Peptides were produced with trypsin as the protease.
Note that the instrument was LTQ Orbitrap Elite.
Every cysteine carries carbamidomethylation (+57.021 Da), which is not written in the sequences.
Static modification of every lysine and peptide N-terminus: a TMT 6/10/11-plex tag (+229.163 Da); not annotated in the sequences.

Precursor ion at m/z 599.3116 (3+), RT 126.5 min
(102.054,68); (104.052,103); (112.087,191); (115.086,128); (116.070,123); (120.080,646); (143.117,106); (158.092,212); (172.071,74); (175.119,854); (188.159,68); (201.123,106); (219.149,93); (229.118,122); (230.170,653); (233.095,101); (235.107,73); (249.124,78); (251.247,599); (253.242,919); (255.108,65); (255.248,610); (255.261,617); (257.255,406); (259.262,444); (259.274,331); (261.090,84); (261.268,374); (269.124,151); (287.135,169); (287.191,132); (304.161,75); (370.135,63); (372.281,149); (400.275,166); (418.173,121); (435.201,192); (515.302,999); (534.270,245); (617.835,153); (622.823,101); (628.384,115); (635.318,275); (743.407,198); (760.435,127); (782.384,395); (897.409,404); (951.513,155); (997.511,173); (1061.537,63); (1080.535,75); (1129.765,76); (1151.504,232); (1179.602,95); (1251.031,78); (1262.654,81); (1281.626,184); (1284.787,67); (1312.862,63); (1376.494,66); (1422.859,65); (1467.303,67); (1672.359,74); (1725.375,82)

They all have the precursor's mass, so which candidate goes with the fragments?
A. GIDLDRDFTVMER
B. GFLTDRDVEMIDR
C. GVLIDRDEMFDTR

GIDLDRDFTVMER, candidate A. Ion matches (b and y): 14 for A, 4 for B and 2 for C.

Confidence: 99%
Ions assigned: {"E immonium": 102.054, "M immonium": 104.052, "R-NH3 immonium": 112.087, "F immonium": 120.080, "y1-NH3": 158.092, "y1": 175.119, "int. TV": 201.123, "int. ID": 229.118, "whole tag": 230.170, "int. ME-CO": 233.095, "int. FT": 249.124, "int. ME": 261.090, "y2-NH3": 287.135, "b1": 287.191, "y2": 304.161, "a2": 372.281, "b2": 400.275, "y3-NH3": 418.173, "y3": 435.201, "b3": 515.302, "y4": 534.270, "b9-H2O++": 622.823, "b4": 628.384, "y5": 635.318, "b5": 743.407, "y6": 782.384, "y7": 897.409, "b7-NH3": 997.511, "y9-NH3": 1151.504, "b9": 1262.654, "y10": 1281.626}